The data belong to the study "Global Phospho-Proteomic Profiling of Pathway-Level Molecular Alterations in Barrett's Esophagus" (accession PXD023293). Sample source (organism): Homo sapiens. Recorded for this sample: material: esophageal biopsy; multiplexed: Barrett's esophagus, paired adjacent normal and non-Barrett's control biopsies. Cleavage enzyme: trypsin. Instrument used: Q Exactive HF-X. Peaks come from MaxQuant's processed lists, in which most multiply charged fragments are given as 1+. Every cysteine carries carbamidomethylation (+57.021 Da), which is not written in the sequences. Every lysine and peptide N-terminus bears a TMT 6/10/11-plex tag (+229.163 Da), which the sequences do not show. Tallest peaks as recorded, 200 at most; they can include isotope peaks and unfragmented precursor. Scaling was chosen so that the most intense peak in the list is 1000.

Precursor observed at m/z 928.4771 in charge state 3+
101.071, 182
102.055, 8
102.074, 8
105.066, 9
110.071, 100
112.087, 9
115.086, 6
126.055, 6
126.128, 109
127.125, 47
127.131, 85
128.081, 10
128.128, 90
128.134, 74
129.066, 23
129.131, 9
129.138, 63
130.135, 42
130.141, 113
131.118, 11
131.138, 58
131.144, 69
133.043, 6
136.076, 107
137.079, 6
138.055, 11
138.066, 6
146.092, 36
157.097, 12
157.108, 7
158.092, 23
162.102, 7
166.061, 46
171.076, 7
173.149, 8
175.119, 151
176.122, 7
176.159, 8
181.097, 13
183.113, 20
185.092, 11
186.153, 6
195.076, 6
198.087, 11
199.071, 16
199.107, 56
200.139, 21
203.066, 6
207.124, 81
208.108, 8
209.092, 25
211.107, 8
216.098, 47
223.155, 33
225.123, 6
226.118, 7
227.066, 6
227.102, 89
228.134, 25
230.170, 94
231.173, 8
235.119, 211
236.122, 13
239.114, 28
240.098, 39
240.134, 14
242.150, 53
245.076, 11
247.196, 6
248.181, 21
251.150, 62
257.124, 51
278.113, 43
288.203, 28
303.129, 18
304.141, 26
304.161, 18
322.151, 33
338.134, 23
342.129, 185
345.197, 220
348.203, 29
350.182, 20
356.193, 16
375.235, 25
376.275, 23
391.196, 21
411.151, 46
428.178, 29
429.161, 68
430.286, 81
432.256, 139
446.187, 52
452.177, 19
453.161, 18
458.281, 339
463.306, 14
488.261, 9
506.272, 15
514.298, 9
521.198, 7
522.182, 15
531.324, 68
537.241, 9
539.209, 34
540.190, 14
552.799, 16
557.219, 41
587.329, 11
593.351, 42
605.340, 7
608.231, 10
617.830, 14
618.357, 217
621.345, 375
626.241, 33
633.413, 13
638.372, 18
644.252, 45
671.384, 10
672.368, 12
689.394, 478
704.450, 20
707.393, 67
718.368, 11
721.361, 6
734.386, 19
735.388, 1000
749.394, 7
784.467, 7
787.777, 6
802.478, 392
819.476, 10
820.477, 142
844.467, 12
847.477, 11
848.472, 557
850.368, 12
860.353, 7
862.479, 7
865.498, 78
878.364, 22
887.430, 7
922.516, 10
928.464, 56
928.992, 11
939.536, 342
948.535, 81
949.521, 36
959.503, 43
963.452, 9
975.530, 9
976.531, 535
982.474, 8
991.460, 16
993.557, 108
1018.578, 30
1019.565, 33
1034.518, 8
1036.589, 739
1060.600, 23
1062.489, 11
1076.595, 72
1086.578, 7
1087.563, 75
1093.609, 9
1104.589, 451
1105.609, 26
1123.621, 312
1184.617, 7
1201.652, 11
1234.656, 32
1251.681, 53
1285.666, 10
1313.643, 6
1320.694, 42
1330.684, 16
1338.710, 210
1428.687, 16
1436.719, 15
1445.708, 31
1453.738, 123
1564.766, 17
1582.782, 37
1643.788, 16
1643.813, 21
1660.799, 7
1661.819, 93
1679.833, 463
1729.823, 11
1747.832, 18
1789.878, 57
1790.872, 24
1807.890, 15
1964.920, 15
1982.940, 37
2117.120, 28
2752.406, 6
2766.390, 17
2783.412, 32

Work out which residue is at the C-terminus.
That is arginine (R).

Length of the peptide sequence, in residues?
Residues: 23.

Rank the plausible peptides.
1) DIYNLQQPEDSQSPHLASVGSLR - 99%

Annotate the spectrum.
735.388 = b4 | 1036.589 = y10 | 848.472 = b5 | 976.531 = b6 | 689.394 = y7 | 1679.833 = y16 | 1104.589 = b7 | 802.478 = y8 | 621.345 = b3 | 939.536 = y9 | 458.281 = b2 | 1123.621 = y11 | 345.197 = b1 | 618.357 = y6 | 235.119 = internal-PH | 1338.710 = y13 | 342.129 = internal-PED | 101.071 = imm(Q) | 175.119 = y1 | 820.477 = a5 | 432.256 = y4 | 1453.738 = y14 | 130.141 = reporter | 126.128 = reporter | 136.076 = imm(Y) | 110.071 = imm(H) | 230.170 = tag ion | 1661.819 = y16-H2O | 128.128 = reporter | 227.102 = internal-PE | 127.131 = reporter | 430.286 = a2 | 948.535 = a6 | 207.124 = internal-PH-CO | 1087.563 = b7-NH3 | 128.134 = reporter | 1076.595 = a7 | 131.144 = reporter | 429.161 = internal-PEDS | 531.324 = y5 | 707.393 = a4 | 129.138 = reporter | 251.150 = internal-HL | 131.138 = reporter | 1789.878 = y17-H2O | 199.107 = internal-PE-CO | 1251.681 = y12 | 242.150 = internal-LQ | 257.124 = internal-QQ | 127.125 = reporter | 216.098 = internal-SQ | 644.252 = internal-PEDSQS | 959.503 = b6-NH3 | 278.113 = internal-YN | 593.351 = a3 | 1320.694 = y13-H2O | 130.135 = reporter | 557.219 = internal-PEDSQ | 1582.782 = y15 | 1019.565 = y10-NH3 | 223.155 = internal-HL-CO | 322.151 = internal-SPH | 1234.656 = y12-NH3 | 2783.412 = precursor | 1445.708 = b10 | 1018.578 = y10-H2O | 348.203 = internal-PHL | 288.203 = y2 | 304.141 = internal-SPH-H2O | 1105.609 = y11-H2O | 375.235 = y3 | 209.092 = internal-PE-H2O | 228.134 = internal-NL | 1790.872 = y17-H2O isotope | 158.092 = y1-NH3 | 200.139 = internal-NL-CO | 391.196 = internal-IYN | 303.129 = internal-SQS | 1747.832 = b13 | 1564.766 = y15-H2O | 356.193 = internal-NLQ | 1330.684 = b9 | 1643.788 = b12-NH3 | 1428.687 = b10-NH3 | 506.272 = internal-PHLAS | 1436.719 = y14-NH3 | 1807.890 = y17 | 1964.920 = b15-NH3 | 617.830 = y12-NH3 2+ | 236.122 = internal-PH isotope | 672.368 = y7-NH3 | 157.097 = internal-VG | 245.076 = internal-ED | 1729.823 = b13-H2O | 718.368 = b4-NH3 | 198.087 = internal-SQ-H2O | 1201.652 = b8 | 185.092 = internal-SP | 922.516 = y9-NH3 | 671.384 = y7-H2O | 129.131 = reporter | 112.087 = imm(R-NH3) | 514.298 = y5-NH3 | 102.074 = imm(Q) isotope | 982.474 = b15-H2O 2+ | 231.173 = tag ion isotope | 102.055 = imm(E) | 157.108 = y1-H2O | 605.340 = internal-PHLASV | 1184.617 = b8-NH3 | 176.122 = y1 isotope | 784.467 = y8-H2O | 1660.799 = b12 | 226.118 = internal-QP | 1086.578 = b7-H2O | 137.079 = imm(Y) isotope | 227.066 = internal-ED-H2O | 203.066 = internal-DS